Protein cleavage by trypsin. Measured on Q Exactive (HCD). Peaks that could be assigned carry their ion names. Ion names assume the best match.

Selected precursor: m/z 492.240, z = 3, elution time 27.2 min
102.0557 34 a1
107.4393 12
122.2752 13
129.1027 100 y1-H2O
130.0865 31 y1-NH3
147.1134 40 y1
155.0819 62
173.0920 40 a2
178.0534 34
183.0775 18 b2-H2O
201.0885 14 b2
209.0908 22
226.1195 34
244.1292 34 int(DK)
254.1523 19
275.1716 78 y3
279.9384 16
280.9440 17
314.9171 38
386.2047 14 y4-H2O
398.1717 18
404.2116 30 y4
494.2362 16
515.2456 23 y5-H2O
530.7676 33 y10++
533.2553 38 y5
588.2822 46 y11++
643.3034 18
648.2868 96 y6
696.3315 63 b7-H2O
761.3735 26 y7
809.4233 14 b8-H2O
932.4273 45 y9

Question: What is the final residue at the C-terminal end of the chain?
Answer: K (lysine).

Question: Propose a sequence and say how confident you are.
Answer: EAVDKGNLDEEGAK
Probability: 0.99